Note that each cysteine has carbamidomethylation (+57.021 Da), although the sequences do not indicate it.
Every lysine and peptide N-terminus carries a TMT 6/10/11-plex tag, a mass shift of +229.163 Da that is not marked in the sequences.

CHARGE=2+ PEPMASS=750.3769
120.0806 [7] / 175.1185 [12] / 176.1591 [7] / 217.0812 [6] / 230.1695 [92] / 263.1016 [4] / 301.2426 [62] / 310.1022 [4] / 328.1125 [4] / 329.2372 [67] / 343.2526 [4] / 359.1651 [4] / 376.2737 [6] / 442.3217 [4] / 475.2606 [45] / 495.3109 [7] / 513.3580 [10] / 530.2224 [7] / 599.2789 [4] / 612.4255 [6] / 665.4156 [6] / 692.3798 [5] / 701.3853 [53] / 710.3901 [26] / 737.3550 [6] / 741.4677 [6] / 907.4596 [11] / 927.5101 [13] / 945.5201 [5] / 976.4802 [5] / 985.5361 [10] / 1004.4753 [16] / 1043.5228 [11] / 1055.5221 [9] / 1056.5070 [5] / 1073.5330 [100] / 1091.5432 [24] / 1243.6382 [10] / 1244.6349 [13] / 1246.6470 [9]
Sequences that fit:
  VPS(ph)GIFDVNSR - 0.99
Mods: phosphorylation on S3
Calculated mass: 1498.7384 Da
Precursor mass error: +0.6 ppm
Cleavages seen: 5 of 10
From protein: DENN domain-containing protein 4C (DENND4C, Q5VZ89)
Position in protein: 987-997
Organism: Homo sapiens
Neutral mass: 1498.739 Da
Residues whose order the peaks leave open: P2-S3, G4-I5, F6-D7, V8-S10
Assignments:
  175.1185 y(1)
  475.2606 y(4)
  737.3550 y(6)
  907.4596 y(8)
  329.2372 b(1)
  359.1651 y(3)-NH3
  976.4802 y(9)-H3PO4
  1073.5330 y(10)-H3PO4
  495.3109 b(3)-H3PO4
  665.4156 b(5)-H3PO4
  927.5101 b(7)-H3PO4
  301.2426 a(1)
  701.3853 precursor-H3PO4++
  263.1016 internal-FD
  120.0806 immonium F
  230.1695 intact tag

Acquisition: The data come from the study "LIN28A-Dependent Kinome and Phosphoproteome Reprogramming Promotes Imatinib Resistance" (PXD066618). Species sampled: Homo sapiens. The proteins underwent trypsin digestion. Precursors were fragmented using HCD; instrument: Q Exactive Plus.